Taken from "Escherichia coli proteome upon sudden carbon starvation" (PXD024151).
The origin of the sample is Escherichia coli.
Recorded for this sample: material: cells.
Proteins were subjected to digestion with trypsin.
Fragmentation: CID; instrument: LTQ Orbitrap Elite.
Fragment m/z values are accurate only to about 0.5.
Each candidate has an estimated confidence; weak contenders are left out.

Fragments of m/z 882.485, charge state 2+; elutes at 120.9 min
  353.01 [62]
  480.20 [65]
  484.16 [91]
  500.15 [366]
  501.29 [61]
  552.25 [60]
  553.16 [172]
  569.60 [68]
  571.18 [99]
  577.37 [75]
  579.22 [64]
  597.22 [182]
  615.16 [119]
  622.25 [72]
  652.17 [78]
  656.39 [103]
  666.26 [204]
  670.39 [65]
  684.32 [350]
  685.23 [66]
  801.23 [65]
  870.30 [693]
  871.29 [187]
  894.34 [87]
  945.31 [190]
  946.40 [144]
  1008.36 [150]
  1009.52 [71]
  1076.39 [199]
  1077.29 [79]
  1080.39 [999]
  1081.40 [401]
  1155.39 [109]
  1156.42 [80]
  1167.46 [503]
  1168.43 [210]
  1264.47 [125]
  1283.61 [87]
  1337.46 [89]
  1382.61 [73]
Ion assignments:
484.16 → b5
500.15 → y4
501.29 → y4 isotope
579.22 → b6-H2O
597.22 → b6
615.16 → y5
656.39 → a7
666.26 → b7-H2O
684.32 → b7
685.23 → b7 isotope
870.30 → y8
871.29 → y8 isotope
894.34 → b9
1080.39 → y10
1081.40 → y10 isotope
1167.46 → y11
1168.43 → y11 isotope
1264.47 → b13
1337.46 → y13
Best match: ALLEGLSPLPSADPEVR
ID confidence: highly likely
Calculated monoisotopic mass: 1762.9465 Da
Matched intensity: 70%
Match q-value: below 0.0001
Source protein: tRNA dimethylallyltransferase (miaA, Q8XDN3)
Protein's organism: Escherichia coli